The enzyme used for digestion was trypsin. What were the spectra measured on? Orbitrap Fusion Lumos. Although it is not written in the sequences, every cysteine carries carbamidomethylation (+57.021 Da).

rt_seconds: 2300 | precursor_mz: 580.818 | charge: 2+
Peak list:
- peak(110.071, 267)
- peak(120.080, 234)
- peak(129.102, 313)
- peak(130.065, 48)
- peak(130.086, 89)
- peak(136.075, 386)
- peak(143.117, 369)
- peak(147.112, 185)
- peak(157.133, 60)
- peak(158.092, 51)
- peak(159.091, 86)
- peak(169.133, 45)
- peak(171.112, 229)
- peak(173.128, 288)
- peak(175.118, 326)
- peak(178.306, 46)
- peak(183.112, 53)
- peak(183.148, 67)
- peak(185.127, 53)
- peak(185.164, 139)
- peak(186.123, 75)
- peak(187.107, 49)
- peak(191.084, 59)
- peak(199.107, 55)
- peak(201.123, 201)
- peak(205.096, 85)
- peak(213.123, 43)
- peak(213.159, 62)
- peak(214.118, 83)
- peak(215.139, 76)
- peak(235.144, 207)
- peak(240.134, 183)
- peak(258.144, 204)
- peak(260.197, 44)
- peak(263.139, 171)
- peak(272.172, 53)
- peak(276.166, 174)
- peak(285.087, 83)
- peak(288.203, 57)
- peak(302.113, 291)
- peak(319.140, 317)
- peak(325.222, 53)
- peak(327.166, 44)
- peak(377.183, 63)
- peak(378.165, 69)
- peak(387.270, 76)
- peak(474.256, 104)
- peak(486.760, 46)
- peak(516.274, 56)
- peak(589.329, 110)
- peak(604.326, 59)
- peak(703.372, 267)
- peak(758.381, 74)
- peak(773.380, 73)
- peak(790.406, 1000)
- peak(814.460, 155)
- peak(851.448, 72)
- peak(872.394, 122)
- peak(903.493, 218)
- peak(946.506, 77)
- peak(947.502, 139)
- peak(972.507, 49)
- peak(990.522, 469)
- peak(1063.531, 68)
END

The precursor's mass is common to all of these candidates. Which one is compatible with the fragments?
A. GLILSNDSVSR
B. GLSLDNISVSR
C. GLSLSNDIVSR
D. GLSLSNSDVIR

The answer is D.

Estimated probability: 99%
Fragment annotation: 790.41 [y7] | 990.52 [y9] | 143.12 [a2] | 175.12 [y1] | 703.37 [y6] | 171.11 [b2] | 903.49 [y8] | 258.14 [b3] | 240.13 [b3-H2O] | 589.33 [y5] | 387.27 [y3] | 773.38 [y7-NH3] | 288.20 [y2] | 158.09 [y1-NH3] | 972.51 [y9-H2O] | 486.76 [y9-H2O^2+]